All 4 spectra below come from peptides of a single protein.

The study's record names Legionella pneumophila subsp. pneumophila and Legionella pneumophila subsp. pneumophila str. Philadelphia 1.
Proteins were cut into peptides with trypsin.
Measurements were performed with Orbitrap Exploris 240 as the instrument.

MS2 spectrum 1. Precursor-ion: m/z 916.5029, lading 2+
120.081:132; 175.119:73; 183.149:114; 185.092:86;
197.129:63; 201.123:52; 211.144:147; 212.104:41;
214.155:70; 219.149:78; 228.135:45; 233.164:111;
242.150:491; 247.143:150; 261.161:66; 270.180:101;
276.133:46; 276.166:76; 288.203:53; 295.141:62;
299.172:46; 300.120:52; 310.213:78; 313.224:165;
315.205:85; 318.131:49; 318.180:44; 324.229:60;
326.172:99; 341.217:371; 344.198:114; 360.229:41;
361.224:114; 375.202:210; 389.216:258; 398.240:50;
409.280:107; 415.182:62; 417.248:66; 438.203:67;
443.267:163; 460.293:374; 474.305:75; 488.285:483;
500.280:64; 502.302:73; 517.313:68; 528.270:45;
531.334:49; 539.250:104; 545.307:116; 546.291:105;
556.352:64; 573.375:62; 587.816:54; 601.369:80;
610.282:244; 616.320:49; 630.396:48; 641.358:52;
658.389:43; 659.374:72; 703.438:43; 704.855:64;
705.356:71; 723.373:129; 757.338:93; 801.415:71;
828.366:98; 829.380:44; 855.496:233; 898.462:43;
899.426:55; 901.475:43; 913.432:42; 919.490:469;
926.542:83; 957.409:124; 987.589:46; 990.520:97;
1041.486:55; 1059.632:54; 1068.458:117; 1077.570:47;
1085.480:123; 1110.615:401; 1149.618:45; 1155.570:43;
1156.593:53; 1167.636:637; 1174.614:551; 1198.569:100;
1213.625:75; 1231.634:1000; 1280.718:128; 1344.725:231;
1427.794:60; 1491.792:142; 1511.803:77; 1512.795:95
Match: AGIVFIGPSAPVIATM(ox)GSK [secure]
Fragment ions:
- 438.203: y4
- 539.250: y5
- 610.282: y6
- 723.373: y7
- 919.490: y9
- 990.520: y10
- 1077.570: y11
- 1174.614: y12
- 587.816: y12 2+
- 1231.634: y13
- 616.320: y13 2+
- 1344.725: y14
- 1491.792: y15
- 242.150: b3
- 341.217: b4
- 488.285: b5
- 601.369: b6
- 658.389: b7
- 546.291: y6-CH4SO
- 659.374: y7-CH4SO
- 705.356: y7-H2O
- 855.496: y9-CH4SO
- 901.475: y9-H2O
- 1110.615: y12-CH4SO
- 1156.593: y12-H2O
- 1167.636: y13-CH4SO
- 1213.625: y13-H2O
- 1280.718: y14-CH4SO
- 1427.794: y15-CH4SO
- 214.155: a3
- 313.224: a4
- 460.293: a5
- 573.375: a6
- 630.396: a7
- 185.092: internal-PS
- 197.129: internal-PV
- 219.149: internal-VF-CO
- 233.164: internal-FI-CO
- 247.143: internal-VF
- 261.161: internal-FI
- 270.180: internal-GIV
- 310.213: internal-PVI
- 318.180: internal-FIG
- 360.229: internal-IVF
- 417.248: internal-GIVF
- 120.081: imm F

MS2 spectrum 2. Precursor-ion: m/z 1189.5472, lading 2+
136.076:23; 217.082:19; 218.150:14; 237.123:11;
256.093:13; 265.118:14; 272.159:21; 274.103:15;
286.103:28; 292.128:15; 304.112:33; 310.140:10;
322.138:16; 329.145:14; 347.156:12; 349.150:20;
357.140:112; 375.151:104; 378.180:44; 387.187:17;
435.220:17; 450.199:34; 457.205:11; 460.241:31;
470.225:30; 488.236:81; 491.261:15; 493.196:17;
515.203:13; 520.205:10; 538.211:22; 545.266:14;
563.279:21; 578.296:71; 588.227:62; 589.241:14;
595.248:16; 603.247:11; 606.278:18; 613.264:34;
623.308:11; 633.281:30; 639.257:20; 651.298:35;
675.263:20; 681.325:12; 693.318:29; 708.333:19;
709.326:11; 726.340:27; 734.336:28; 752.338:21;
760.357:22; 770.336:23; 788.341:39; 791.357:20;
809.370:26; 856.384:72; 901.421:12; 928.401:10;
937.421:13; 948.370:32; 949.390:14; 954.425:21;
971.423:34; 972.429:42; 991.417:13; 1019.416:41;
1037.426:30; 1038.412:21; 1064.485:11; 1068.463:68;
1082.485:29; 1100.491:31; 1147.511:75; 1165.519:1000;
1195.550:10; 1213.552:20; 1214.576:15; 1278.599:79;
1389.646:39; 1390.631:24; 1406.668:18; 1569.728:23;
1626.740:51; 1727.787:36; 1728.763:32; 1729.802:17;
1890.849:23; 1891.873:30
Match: TDSAIYTGYQIPPDYDSLC(cam)AK [secure]
Fragment ions:
- 218.150: y2
- 378.180: y3
- 491.261: y4
- 578.296: y5
- 693.318: y6
- 856.384: y7
- 971.423: y8
- 1068.463: y9
- 1165.519: y10
- 1278.599: y11
- 1406.668: y12
- 1569.728: y13
- 1626.740: y14
- 1727.787: y15
- 1890.849: y16
- 217.082: b2
- 304.112: b3
- 375.151: b4
- 488.236: b5
- 651.298: b6
- 752.338: b7
- 809.370: b8
- 972.429: b9
- 1100.491: b10
- 1147.511: y10-H2O
- 937.421: y16-NH3 2+
- 286.103: b3-H2O
- 357.140: b4-H2O
- 470.225: b5-H2O
- 633.281: b6-H2O
- 734.336: b7-H2O
- 791.357: b8-H2O
- 954.425: b9-H2O
- 1082.485: b10-H2O
- 1195.550: b11-H2O
- 1390.631: b13-NH3
- 347.156: a4
- 460.241: a5
- 237.123: internal-YT-CO
- 256.093: internal-DSA-H2O
- 265.118: internal-YT
- 272.159: internal-SAI
- 274.103: internal-DSA
- 292.128: internal-YQ
- 310.140: internal-PPD
- 322.138: internal-YTG
- 349.150: internal-GYQ
- 387.187: internal-DSAI
- 435.220: internal-SAIY
- 450.199: internal-TGYQ
- 588.227: internal-PPDYD
- 675.263: internal-PPDYDS
- 136.076: imm Y

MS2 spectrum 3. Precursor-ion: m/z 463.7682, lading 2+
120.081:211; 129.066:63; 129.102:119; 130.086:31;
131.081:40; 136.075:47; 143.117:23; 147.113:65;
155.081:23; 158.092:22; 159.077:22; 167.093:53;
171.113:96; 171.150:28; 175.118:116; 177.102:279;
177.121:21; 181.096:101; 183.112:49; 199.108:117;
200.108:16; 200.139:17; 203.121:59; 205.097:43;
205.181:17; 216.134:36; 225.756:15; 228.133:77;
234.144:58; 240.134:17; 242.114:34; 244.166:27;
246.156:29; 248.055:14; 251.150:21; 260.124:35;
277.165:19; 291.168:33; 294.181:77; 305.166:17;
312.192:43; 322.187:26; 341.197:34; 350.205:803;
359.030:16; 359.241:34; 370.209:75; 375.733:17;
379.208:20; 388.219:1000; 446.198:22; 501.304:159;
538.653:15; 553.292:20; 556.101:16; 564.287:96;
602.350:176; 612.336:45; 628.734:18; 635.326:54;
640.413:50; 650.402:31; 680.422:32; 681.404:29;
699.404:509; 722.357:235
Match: AGVPTIPGSK [secure]
Fragment ions:
- 147.113: y1
- 234.144: y2
- 291.168: y3
- 388.219: y4
- 501.304: y5
- 602.350: y6
- 699.404: y7
- 350.205: y7 2+
- 129.066: b2
- 228.133: b3
- 129.102: y1-H2O
- 130.086: y1-NH3
- 216.134: y2-H2O
- 370.209: y4-H2O
- 341.197: y7-H2O 2+
- 200.139: a3
- 155.081: internal-PG
- 171.113: internal-PT-CO
- 181.096: internal-PT-H2O
- 199.108: internal-PT
- 242.114: internal-PGS
- 294.181: internal-PTI-H2O
- 312.192: internal-PTI

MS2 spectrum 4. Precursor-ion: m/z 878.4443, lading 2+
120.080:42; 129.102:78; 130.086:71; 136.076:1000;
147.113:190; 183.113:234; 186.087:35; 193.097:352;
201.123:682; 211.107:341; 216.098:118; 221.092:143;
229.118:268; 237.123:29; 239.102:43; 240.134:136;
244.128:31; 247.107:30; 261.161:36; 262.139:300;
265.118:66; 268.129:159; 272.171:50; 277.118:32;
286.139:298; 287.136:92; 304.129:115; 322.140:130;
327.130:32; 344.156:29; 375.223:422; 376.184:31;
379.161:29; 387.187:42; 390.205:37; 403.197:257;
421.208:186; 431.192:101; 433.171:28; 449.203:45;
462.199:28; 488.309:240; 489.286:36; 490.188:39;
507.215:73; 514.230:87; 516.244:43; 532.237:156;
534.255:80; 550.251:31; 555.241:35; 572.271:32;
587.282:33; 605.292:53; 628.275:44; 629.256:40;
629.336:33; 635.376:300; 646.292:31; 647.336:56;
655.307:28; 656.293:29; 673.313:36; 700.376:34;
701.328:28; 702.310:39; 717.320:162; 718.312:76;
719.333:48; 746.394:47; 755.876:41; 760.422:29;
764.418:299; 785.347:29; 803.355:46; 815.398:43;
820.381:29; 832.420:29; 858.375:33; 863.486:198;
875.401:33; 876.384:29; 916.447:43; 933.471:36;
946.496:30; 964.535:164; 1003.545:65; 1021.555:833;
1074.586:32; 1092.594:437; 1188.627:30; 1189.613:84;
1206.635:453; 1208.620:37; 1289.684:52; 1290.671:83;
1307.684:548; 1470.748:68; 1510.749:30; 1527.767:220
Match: EVGYTNAGTVEFILDK [secure]
Fragment ions:
- 147.113: y1
- 262.139: y2
- 375.223: y3
- 488.309: y4
- 635.376: y5
- 764.418: y6
- 863.486: y7
- 964.535: y8
- 1021.555: y9
- 1092.594: y10
- 1206.635: y11
- 1307.684: y12
- 1470.748: y13
- 1527.767: y14
- 229.118: b2
- 286.139: b3
- 449.203: b4
- 550.251: b5
- 129.102: y1-H2O
- 130.086: y1-NH3
- 244.128: y2-H2O
- 1003.545: y9-H2O
- 1074.586: y10-H2O
- 1188.627: y11-H2O
- 1189.613: y11-NH3
- 1289.684: y12-H2O
- 1510.749: y14-NH3
- 755.876: y14-NH3 2+
- 211.107: b2-H2O
- 268.129: b3-H2O
- 431.192: b4-H2O
- 532.237: b5-H2O
- 717.320: b7-H2O
- 201.123: a2
- 421.208: a4
- 186.087: internal-NA
- 193.097: internal-GY-CO
- 216.098: internal-TN
- 221.092: internal-GY
- 237.123: internal-YT-CO
- 247.107: internal-YT-H2O
- 261.161: internal-FI
- 265.118: internal-YT
- 277.118: internal-EF
- 287.136: internal-TNA
- 304.129: internal-GYT-H2O
- 322.140: internal-GYT
- 344.156: internal-TNAG
- 376.184: internal-VEF
- 379.161: internal-YTN
- 387.187: internal-GTVE
- 390.205: internal-EFI
- 120.080: imm F
- 136.076: imm Y

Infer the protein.
Biotin carboxylase (lpg2664, Q5ZS55, Legionella pneumophila).

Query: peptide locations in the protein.
AGIVFIGPSAPVIATMGSK (97-115), AGVPTIPGSK (125-134), EVGYTNAGTVEFILDK (264-279), TDSAIYTGYQIPPDYDSLCAK (367-387).

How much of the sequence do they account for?
Covered residues: 66/471 (14%).